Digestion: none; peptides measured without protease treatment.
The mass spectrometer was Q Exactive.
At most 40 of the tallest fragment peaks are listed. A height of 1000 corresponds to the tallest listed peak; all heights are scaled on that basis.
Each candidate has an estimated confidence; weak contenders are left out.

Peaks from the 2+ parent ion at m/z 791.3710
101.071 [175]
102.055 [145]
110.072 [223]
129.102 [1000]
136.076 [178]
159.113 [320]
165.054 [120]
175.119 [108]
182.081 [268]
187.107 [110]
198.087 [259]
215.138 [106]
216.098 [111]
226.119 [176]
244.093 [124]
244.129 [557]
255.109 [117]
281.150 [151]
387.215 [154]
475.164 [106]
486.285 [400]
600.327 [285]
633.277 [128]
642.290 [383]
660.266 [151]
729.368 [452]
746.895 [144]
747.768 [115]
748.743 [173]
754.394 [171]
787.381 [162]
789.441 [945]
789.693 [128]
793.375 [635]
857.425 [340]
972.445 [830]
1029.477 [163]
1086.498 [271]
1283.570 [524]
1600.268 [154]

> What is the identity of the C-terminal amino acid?
Y (tyrosine).

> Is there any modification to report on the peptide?
Nope.

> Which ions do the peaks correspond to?
182.081 -> y1+ +Y; 281.150 -> y2+ +V; 387.215 -> b3+ +RMV; 486.285 -> b4+ +V; 600.327 -> b5+ +N; 729.368 -> b6+ +E; 857.425 -> b8+ +GA; 972.445 -> b9+ +D; 1029.477 -> b10+ +G; 1086.498 -> b11+ +G; 1283.570 -> b13-H2O+; 642.290 -> b13-H2O++; 244.093 -> int GAD; 101.071 -> Q immonium; 102.055 -> E immonium; 136.076 -> Y immonium

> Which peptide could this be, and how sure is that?
RMVVNEGADGGQSVY, 0.99

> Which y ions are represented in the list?
y1 and y2.